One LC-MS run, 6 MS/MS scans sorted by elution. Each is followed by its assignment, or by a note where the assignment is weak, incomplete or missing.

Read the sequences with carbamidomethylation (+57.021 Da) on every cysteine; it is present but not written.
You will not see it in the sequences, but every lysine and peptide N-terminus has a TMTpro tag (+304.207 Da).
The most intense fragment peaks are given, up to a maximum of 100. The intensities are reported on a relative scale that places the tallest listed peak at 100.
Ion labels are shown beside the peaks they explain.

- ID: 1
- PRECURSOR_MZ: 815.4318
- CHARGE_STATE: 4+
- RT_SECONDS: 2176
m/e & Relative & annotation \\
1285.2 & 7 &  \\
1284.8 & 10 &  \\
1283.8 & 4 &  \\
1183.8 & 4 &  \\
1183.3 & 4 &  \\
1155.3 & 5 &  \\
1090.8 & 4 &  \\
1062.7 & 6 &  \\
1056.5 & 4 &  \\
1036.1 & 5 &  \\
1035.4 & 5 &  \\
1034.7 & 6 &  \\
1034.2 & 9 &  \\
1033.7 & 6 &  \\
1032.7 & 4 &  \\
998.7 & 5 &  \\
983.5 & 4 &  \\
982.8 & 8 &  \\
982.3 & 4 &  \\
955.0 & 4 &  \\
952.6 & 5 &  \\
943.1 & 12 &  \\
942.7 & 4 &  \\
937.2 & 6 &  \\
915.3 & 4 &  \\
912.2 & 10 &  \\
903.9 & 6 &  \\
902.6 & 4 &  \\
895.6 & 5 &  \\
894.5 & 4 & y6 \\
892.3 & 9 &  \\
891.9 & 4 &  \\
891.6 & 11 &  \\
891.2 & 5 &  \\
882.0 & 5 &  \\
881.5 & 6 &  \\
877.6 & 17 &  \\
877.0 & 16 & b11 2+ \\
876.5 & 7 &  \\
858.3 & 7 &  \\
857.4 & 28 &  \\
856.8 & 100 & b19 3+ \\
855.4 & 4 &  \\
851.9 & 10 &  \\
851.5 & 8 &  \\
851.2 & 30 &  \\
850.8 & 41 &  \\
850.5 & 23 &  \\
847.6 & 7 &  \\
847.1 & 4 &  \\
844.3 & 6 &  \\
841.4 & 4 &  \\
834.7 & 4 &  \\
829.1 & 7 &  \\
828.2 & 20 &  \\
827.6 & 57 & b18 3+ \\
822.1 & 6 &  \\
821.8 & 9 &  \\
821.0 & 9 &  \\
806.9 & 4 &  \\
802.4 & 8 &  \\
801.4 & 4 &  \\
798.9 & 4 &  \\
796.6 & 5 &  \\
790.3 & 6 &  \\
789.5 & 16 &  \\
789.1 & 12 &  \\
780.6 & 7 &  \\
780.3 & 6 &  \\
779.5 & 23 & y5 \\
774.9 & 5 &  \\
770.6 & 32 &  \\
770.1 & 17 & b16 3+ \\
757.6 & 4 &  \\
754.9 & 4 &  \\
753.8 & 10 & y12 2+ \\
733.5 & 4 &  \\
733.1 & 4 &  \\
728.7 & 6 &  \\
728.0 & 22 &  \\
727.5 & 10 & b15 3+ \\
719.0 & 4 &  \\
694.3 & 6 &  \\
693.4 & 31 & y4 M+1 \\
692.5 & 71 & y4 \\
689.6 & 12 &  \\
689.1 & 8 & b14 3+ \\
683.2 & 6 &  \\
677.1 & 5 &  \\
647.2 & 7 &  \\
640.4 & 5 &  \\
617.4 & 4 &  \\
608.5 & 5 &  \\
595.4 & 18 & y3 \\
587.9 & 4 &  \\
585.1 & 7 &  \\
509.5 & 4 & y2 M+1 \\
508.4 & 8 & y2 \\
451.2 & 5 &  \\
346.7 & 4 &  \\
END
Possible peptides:
#1 KGGQVHHGTQNPSQDQGN(deam)SPSGK, 0.60
#2 KGGQVHHGTQNPSQ(deam)DQGNSPSGK, 0.15
#3 KGGQVHHGTQNPSQDQ(deam)GNSPSGK, 0.05
#4 KGGQVHHGTQN(deam)PSQDQGNSPSGK, 0.05

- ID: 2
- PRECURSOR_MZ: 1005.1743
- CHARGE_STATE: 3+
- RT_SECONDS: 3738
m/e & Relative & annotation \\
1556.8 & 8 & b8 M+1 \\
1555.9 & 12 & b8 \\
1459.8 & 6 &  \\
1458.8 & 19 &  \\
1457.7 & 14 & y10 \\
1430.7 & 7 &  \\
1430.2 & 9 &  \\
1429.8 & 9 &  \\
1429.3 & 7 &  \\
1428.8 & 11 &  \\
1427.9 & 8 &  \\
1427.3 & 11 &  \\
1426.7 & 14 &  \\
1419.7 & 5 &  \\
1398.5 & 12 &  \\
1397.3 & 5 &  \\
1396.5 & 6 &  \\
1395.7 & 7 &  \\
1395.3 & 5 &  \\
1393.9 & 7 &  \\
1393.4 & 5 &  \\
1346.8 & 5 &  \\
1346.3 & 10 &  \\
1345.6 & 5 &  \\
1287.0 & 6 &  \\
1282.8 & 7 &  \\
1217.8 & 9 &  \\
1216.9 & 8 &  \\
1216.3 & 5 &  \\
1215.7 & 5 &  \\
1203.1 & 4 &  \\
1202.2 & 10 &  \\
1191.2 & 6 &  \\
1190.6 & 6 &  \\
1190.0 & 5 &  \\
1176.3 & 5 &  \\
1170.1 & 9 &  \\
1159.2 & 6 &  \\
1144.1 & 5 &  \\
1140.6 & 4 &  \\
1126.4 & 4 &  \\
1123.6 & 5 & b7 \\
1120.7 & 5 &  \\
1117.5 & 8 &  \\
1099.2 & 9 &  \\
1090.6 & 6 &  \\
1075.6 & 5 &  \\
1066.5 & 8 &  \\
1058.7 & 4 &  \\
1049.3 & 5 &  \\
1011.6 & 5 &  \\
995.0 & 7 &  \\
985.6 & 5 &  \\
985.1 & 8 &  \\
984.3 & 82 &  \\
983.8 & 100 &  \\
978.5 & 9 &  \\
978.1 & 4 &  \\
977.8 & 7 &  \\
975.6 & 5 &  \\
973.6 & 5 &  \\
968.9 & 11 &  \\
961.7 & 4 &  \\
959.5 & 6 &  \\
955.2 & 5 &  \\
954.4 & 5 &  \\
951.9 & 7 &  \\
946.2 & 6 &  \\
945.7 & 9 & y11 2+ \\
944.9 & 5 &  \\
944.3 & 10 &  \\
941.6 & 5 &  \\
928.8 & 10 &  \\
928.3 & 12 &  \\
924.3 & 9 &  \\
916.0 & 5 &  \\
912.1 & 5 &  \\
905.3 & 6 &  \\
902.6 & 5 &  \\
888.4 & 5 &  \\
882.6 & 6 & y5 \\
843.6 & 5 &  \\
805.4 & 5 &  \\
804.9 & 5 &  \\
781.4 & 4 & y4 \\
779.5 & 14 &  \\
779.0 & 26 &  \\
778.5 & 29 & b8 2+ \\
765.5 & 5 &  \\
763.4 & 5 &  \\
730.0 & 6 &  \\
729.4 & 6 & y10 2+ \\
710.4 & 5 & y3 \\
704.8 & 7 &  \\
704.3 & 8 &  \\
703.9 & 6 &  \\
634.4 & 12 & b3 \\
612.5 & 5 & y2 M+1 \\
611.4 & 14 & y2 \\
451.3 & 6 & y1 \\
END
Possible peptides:
#1 DVDECSLKPNM(ox)CGTAVCK at M+1, 0.80
#2 DVDECSLKPN(deam)M(ox)CGTAVCK, 0.10

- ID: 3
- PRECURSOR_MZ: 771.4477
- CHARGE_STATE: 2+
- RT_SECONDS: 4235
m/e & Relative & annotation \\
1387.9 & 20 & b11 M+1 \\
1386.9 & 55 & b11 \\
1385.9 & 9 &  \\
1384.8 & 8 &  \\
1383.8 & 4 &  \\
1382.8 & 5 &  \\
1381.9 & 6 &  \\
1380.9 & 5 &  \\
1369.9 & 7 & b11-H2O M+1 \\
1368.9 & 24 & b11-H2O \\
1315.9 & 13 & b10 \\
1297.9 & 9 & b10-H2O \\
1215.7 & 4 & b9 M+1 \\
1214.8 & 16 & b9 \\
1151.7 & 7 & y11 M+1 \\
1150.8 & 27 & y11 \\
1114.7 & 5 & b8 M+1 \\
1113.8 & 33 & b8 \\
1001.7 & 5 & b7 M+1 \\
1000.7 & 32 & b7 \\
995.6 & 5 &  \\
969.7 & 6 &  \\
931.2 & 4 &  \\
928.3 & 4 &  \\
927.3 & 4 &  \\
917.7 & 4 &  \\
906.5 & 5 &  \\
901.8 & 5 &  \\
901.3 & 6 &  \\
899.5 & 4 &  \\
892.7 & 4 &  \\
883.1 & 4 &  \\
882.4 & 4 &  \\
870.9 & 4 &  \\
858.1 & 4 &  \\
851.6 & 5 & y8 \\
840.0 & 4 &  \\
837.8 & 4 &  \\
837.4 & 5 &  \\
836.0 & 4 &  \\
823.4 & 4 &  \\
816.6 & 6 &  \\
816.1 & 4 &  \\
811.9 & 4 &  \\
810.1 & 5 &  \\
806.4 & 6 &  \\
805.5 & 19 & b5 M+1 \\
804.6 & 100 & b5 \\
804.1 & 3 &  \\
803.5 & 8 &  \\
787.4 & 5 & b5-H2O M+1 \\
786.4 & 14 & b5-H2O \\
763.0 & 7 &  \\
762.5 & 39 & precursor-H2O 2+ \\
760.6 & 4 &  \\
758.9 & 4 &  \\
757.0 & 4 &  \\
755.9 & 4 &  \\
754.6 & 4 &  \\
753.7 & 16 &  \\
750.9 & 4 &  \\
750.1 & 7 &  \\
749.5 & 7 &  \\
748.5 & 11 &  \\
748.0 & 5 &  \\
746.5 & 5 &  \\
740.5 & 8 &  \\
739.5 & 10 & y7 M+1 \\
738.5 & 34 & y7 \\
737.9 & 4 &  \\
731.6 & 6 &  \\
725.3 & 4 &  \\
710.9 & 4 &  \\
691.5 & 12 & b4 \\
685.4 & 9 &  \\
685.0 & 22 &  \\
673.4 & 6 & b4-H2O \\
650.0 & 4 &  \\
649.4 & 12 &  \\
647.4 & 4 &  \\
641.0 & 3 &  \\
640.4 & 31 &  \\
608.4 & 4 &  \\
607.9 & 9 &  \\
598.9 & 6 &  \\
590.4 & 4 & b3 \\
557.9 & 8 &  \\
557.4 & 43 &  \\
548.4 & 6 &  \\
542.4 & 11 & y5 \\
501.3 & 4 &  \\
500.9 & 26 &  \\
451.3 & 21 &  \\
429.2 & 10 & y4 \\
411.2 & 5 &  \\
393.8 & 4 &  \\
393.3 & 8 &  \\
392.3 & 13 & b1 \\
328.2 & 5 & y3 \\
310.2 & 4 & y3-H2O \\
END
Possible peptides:
#1 SPTTLPVITTAH, 0.99
Formula: C63[13C]7H117N15[15N]2O21 | Error: +1.5 ppm | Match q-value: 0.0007 | From protein: VWFA domain-containing protein (LOC715292, F6Q2F7) | Location: 634-645

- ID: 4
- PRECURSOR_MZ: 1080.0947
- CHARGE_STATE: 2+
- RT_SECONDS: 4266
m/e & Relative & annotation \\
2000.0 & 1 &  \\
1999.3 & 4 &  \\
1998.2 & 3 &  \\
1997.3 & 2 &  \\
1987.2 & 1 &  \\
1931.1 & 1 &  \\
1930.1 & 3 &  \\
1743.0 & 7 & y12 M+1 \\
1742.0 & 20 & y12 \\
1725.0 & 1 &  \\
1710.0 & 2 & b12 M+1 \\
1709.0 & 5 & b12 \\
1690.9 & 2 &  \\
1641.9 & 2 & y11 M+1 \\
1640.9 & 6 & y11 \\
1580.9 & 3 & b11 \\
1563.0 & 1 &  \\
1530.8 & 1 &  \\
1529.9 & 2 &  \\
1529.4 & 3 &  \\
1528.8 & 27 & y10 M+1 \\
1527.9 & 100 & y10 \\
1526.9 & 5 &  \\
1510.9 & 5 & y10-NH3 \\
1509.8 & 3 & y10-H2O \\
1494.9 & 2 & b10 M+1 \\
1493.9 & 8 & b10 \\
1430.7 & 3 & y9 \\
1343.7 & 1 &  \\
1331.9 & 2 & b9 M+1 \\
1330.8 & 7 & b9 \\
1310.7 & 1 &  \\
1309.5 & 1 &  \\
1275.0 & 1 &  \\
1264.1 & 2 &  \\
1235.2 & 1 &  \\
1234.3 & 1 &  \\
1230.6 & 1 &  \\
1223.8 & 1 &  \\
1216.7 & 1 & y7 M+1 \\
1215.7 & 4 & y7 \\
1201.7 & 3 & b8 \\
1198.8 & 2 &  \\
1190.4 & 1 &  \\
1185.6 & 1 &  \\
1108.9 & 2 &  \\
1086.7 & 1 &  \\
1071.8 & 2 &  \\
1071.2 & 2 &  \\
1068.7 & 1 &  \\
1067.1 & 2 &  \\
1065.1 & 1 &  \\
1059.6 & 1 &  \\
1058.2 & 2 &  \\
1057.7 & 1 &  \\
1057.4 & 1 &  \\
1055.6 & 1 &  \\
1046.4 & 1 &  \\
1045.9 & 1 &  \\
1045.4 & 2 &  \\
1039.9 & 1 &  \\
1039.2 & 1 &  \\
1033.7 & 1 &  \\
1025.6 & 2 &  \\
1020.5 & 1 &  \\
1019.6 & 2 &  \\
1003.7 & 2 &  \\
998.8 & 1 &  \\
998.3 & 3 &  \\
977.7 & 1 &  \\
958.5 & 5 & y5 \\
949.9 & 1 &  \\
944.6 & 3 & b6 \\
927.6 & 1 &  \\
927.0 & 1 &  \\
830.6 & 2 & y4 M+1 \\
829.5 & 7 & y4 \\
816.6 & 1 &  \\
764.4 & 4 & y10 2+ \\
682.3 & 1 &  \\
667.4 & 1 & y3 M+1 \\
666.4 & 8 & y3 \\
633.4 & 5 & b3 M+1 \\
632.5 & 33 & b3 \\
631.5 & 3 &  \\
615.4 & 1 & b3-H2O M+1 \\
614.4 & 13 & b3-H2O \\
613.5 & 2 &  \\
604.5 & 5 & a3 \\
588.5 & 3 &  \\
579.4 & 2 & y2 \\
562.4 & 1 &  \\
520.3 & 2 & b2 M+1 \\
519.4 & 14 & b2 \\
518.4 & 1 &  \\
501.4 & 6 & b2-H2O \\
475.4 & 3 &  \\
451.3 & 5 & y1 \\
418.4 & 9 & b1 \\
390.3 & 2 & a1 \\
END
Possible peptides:
#1 ITIPSQEQEYSQK, 0.99
Formula: C83[13C]14H157N19[15N]4O31 | Error: -0.9 ppm | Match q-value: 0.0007

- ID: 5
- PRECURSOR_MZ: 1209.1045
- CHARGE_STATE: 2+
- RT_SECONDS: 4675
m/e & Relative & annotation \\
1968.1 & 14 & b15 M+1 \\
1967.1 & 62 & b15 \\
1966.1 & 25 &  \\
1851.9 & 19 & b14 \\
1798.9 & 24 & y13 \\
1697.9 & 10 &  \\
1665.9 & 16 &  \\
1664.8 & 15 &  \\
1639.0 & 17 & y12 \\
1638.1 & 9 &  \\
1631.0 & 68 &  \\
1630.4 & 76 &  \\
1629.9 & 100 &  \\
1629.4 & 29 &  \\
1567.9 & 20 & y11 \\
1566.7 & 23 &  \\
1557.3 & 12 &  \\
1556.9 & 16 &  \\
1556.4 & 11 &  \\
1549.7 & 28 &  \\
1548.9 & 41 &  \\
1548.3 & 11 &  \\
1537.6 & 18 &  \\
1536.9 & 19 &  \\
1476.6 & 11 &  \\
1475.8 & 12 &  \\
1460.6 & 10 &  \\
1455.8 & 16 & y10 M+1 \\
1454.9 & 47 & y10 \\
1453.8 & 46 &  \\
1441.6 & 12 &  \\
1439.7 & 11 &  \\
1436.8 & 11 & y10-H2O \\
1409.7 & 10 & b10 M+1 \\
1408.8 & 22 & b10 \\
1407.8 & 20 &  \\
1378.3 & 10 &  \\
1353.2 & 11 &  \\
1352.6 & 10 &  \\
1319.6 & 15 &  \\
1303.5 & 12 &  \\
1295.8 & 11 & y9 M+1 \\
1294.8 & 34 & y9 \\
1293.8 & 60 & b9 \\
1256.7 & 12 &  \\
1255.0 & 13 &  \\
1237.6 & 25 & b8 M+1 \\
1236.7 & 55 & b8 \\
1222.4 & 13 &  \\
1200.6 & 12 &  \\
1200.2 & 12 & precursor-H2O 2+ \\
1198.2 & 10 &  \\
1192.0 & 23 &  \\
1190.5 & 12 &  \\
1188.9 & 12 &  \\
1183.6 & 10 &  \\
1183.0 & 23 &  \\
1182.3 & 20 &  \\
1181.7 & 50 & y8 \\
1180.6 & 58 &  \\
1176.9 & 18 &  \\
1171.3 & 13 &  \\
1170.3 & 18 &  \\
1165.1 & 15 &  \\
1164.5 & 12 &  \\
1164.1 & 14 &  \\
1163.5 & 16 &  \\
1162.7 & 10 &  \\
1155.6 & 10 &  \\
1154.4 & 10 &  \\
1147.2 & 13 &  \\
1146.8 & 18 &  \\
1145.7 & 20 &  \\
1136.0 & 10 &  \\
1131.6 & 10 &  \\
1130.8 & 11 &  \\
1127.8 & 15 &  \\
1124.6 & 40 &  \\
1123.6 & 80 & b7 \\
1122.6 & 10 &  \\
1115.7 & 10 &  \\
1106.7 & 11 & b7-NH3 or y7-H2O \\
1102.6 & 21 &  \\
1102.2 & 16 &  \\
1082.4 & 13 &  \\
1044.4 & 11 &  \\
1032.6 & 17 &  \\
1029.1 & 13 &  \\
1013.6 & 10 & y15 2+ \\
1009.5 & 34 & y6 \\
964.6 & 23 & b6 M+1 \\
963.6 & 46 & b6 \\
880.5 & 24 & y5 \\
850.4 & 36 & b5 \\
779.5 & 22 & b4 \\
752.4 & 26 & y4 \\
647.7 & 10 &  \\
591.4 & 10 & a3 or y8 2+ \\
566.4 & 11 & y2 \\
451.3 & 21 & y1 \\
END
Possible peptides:
#1 SNLCALCIGN(deam)EQGEDK, 0.95
Formula: C87[13C]14H167N23[15N]4O36S2 | Error: +3.5 ppm | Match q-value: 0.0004

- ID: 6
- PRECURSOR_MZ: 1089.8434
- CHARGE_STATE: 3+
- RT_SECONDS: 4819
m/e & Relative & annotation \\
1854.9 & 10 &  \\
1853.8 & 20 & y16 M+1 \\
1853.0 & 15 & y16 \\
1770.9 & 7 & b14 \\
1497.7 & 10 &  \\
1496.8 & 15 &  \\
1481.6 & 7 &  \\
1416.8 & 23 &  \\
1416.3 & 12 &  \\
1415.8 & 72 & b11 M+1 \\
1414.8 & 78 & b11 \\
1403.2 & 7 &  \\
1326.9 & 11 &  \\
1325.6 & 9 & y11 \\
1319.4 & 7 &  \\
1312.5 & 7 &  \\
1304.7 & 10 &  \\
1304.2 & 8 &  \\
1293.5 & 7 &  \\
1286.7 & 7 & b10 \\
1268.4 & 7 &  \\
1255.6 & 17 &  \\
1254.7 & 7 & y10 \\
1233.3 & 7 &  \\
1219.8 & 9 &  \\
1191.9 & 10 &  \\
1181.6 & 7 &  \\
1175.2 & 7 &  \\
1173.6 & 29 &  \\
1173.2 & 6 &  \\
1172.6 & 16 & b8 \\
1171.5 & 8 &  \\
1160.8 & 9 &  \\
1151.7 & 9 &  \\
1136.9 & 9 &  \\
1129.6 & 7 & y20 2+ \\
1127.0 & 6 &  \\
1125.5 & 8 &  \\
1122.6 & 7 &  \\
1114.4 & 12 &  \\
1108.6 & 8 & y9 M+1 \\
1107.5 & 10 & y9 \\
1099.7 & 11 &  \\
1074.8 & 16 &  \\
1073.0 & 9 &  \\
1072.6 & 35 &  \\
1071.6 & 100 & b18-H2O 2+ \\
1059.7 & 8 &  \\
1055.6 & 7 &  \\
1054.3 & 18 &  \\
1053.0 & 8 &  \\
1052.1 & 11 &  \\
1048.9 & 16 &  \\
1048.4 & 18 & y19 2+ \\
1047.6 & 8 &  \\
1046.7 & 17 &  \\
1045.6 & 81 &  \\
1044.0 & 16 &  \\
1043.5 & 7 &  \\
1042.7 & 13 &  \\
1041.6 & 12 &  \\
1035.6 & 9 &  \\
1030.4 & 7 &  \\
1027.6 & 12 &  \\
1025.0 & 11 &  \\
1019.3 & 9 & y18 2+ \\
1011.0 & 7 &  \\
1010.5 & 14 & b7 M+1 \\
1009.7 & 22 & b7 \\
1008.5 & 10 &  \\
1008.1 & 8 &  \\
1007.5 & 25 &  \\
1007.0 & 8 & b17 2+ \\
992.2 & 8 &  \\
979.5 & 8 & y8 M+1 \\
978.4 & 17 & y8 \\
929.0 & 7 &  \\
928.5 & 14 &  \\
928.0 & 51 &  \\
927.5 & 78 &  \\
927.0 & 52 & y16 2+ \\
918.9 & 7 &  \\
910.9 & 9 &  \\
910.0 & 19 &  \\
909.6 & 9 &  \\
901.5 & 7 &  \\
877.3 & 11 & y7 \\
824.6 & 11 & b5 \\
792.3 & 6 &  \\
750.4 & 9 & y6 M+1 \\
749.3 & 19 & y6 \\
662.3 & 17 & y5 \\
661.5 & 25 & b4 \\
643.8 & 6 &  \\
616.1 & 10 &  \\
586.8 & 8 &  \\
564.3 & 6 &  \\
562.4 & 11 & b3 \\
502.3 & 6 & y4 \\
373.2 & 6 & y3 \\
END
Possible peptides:
#1 SVAVYGQYGGQPCVGNAFETQSCEPTR at M+1, 0.75
#2 SVAVYGQYGGQPCVGN(deam)AFETQSCEPTR, 0.10
#3 another sequence or form, 0.15

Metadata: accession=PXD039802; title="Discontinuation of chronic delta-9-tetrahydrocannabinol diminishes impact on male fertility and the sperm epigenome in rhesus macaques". The sample originates from Macaca mulatta. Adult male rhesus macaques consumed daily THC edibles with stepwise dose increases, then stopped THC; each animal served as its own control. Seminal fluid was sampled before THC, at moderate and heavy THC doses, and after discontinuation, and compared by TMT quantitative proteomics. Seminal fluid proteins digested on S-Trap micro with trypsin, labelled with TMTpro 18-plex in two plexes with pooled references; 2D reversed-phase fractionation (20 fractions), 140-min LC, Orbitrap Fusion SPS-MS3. Digestion: trypsin. Which instrument? Orbitrap Fusion. MS2 resolution: low (0.5 m/z tolerance).